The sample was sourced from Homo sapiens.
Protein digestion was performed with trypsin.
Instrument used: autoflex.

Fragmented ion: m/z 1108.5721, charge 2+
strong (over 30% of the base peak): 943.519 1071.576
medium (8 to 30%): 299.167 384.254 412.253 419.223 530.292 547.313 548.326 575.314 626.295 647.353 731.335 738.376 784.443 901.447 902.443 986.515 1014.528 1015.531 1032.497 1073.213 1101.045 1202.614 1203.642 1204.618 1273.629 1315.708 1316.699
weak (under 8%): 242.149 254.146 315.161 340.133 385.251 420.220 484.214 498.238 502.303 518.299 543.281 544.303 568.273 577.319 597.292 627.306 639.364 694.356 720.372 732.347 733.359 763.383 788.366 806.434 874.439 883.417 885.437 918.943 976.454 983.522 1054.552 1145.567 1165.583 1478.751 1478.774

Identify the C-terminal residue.
K, that is, lysine.

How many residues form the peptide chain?
Number of residues: 20.

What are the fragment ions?
ion	m/z
y4	419.22
y5	518.30
y9	943.52
y10	1071.58
y11	1202.61
y12	1315.71
y13	1478.77
b3	242.15
b4	299.17
b5	412.25
b6	575.31
b7	738.38
b8	901.45
b9	1014.53
b10	1145.57
b11	1273.63
y3-NH3	315.16
y10-NH3	1054.55
b7-H2O	720.37
b8-H2O	883.42

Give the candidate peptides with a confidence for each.
GLAGIYYYLMQPSLQVSQGK
Match probability: 99%

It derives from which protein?
Glutathione S-transferase LANCL1 (LANCL1, O43813), residues 220 to 239.

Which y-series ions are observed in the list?
y4, y5, y9, y10, y11, y12 and y13.

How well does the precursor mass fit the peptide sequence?
The calculated value is m/z 1108.5746, and the resulting error is -2.3 ppm.